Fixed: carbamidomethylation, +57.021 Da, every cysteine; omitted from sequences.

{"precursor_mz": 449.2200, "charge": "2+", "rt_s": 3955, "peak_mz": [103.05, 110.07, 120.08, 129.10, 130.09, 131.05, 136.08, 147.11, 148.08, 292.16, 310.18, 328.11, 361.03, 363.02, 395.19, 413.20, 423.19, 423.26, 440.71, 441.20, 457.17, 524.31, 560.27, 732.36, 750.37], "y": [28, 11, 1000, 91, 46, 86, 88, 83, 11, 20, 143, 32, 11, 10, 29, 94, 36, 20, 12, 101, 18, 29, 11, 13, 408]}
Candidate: FQ[Ammonia-loss]DTLYK
ID confidence: more likely than not, 75%
Precursor neutral mass: 896.425 Da
Explained peaks: {"147.11": "y1", "310.18": "y2", "423.26": "y3", "524.31": "y4", "750.37": "y6", "129.10": "y1-H2O", "130.09": "y1-NH3", "292.16": "y2-H2O", "732.36": "y6-H2O", "457.17": "b4-H2O", "440.71": "parent-NH3^2", "328.11": "internal Q[Ammonia-loss]DT", "441.20": "internal Q[Ammonia-loss]DTL", "120.08": "immonium F", "136.08": "immonium Y"}

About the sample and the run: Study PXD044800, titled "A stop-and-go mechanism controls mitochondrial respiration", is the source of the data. This one is from Saccharomyces cerevisiae. Enzyme: trypsin. The mass spectrometer used for acquisition was Orbitrap Exploris 480.